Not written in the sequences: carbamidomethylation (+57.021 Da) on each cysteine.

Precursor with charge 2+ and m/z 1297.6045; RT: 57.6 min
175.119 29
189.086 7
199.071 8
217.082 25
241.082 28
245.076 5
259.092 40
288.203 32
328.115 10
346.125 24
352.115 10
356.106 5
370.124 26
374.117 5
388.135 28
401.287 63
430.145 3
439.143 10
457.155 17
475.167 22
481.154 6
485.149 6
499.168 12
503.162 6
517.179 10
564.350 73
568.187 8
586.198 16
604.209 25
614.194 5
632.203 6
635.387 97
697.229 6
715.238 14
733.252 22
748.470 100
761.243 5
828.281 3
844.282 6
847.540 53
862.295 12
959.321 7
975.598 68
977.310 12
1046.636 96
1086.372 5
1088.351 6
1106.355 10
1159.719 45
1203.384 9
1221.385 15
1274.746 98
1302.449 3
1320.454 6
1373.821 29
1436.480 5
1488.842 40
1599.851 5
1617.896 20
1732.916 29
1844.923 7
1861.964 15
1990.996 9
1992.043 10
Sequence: SEEEEEEDEDVDLAQVLAYLLR
Confidence: 0.99
Modified residues: none
Elemental formula: C110H172N26O46
Precursor error: +1.0 ppm
Bonds covered: 20 of 21
From protein: DDB1- and CUL4-associated factor 11 (DCAF11, Q8TEB1)
Position in protein: 30-51
Protein's organism: Homo sapiens
Precursor neutral mass: 2593.194 Da
Stretches of unproven order: S1-E2
Assignments: y6 (748.47), y11 (1274.75), y5 (635.39), y9 (1046.64), y4 (564.35), y8 (975.60), y3 (401.29), y7 (847.54), y10 (1159.72), y13 (1488.84), int. EE (259.09), y2 (288.20), y12 (1373.82), y1 (175.12), y15 (1732.92), int. EEE (388.14), int. EE-H2O (241.08), int. EEE-H2O (370.12), b5 (604.21), b2 (217.08), b3 (346.13), b4 (475.17), b6 (733.25), y14 (1617.90), b4-H2O (457.16), b5-H2O (586.20), b10 (1221.39), y16 (1861.96), b6-H2O (715.24), b7 (862.30), b3-H2O (328.12), int. EEEE (517.18), b9 (1106.36), y17 (1991.00), b10-H2O (1203.38), b2-H2O (199.07), a2 (189.09), y16-NH3 (1844.92), b9-H2O (1088.35), b7-H2O (844.28), int. EEED (503.16), b11 (1320.45), int. EED-H2O (356.11), int. ED (245.08), int. EED (374.12), b11-H2O (1302.45)

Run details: Source species: Homo sapiens. Protein cleavage by trypsin. Spectra were acquired by HCD fragmentation.